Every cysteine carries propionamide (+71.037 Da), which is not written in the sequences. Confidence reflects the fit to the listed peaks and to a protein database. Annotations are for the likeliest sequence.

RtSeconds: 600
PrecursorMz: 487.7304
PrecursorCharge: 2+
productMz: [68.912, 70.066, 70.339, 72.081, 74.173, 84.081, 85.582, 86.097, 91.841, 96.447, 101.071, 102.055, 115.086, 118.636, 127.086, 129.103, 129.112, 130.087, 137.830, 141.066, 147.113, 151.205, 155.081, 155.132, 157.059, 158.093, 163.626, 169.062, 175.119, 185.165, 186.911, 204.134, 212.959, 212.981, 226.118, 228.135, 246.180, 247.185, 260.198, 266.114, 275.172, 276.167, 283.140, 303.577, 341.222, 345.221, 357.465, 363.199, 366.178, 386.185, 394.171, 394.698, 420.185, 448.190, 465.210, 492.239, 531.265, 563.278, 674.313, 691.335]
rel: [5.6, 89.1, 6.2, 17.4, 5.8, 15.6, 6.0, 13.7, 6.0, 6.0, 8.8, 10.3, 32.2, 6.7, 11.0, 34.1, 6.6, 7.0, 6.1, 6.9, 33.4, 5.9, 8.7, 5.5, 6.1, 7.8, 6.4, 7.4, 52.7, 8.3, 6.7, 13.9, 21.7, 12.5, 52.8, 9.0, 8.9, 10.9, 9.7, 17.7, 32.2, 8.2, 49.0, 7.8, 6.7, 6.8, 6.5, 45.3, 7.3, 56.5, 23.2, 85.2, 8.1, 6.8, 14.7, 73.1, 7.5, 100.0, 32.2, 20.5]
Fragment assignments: 175.119 (y1); 276.167 (y2); 363.199 (y3); 492.239 (y4); 563.278 (y5); 691.335 (y6); 394.698 (y7 2+); 158.093 (y1-NH3); 674.313 (y6-NH3); 386.185 (y7-NH3 2+); 169.062 (b2-H2O); 266.114 (b3-H2O); 394.171 (b4-H2O); 465.210 (b5-H2O); 102.055 (a1); 127.086 (int(GP-CO)); 155.081 (int(GP)); 226.118 (int(PQ)); 283.140 (int(GPQ)); 70.066 (immonium P); 101.071 (immonium Q); 129.112 (immonium R)
Shortlist:
* EGPQAESTR: secure, 99%
Elemental formula: C38H63N13O17
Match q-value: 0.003
Source protein: Putative phospholipase B-like 2 (PLBD2, Q2KIY5)
Location: 283-291
Species: Bos taurus
Precursor neutral mass: 973.446 Da

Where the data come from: In terms of species, the sample is from Bos taurus. The protease used was trypsin. Instrument for these spectra: Q Exactive HF.